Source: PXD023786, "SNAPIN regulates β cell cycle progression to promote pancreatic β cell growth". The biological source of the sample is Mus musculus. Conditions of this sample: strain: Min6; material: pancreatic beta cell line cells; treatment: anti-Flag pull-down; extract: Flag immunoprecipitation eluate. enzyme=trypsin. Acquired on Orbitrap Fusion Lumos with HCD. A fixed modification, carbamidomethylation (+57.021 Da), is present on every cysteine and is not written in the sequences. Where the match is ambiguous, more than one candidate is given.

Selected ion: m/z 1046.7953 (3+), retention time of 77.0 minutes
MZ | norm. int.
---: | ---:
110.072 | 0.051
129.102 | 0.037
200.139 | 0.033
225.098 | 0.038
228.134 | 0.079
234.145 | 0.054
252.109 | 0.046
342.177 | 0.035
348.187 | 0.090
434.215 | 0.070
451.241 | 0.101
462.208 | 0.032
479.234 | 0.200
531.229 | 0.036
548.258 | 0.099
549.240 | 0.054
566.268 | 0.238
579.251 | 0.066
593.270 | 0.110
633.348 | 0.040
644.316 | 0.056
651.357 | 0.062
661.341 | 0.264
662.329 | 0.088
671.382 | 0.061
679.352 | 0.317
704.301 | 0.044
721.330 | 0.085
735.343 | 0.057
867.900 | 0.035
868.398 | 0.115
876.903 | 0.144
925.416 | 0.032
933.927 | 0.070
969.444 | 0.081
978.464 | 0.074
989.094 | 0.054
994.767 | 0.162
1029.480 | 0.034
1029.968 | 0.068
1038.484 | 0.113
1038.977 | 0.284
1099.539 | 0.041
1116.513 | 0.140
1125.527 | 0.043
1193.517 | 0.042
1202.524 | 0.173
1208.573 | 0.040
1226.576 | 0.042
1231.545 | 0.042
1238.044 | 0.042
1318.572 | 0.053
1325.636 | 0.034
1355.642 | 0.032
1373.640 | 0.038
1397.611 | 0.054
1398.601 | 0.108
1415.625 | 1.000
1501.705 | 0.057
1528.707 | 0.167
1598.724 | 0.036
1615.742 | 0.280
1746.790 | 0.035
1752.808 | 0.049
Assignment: GVPGSEHAPPPSSWYPEPEPSEDQPSALR plus a calcium ion in place of two protons (+37.947 Da), site not determined
Match confidence: 40%
Assignments: 1202.524 (y21^2), 994.767 (y27^3), 671.382 (y6), 735.343 (b8), 110.072 (imm H), 1238.044 (y22^2), 1193.517 (y21-H2O^2), 1099.539 (y10), 129.102 (a2), 1325.636 (y12)